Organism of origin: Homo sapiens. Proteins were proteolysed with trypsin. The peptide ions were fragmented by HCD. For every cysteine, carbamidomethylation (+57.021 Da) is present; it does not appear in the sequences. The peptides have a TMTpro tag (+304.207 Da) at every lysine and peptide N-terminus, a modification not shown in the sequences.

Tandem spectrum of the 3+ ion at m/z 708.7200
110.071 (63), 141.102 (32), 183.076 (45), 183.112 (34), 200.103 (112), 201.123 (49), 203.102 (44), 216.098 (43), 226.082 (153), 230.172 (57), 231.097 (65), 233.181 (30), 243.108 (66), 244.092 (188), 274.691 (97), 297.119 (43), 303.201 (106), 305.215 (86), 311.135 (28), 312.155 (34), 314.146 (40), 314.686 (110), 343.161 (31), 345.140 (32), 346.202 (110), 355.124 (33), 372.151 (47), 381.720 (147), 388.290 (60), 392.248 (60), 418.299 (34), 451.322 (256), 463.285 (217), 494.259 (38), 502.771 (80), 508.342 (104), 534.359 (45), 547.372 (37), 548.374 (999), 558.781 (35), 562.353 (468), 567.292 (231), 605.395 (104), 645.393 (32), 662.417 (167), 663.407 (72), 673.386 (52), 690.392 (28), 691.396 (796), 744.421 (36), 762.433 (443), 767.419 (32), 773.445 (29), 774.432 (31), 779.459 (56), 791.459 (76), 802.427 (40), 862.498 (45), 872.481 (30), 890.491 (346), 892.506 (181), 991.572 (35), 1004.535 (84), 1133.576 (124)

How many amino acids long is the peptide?
Length: 14 residues.

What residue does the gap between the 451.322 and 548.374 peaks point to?
The gap comes to 97.052. The residue that fits is proline (P), residue mass 97.053.

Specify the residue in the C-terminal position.
K (lysine).

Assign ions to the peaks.
  451.322 y(1) +K
  548.374 y(2) +P
  274.691 y(2) 2+
  662.417 y(3) +N
  791.459 y(4) +E
  892.506 y(5) +T
  991.572 y(6) +V
  392.248 b(1) +S
  463.285 b(2) +A
  562.353 b(3) +V
  691.396 b(4) +E
  762.433 b(5) +A
  890.491 b(6) +Q
  1004.535 b(7) +N
  1133.576 b(8) +E
  645.393 y(3)-NH3
  773.445 y(4)-H2O
  774.432 y(4)-NH3
  673.386 b(4)-H2O
  744.421 b(5)-H2O
  872.481 b(6)-H2O
  534.359 a(3)
  862.498 a(6)
  183.112 VT-H2O internal
  200.103 AQ internal
  201.123 VT internal
  203.102 TE-CO internal
  216.098 NE-CO internal
  226.082 NE-H2O internal
  231.097 TE internal
  243.108 QN internal
  244.092 NE internal
  314.146 AQN internal
  343.161 NEV internal
  345.140 TEN internal
  372.151 QNE internal
  305.215 tag ion

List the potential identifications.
{"SAVEAQNEVTENPK": 0.99}

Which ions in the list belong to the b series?
b1, b2, b3, b4, b5, b6, b7 and b8.

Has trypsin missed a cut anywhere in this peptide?
None present.

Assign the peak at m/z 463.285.
m/z 463.285 is due to b(2), that is, the first 2 residues (SA), charge 1+.

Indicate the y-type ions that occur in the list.
y1, y2, y3, y4, y5 and y6.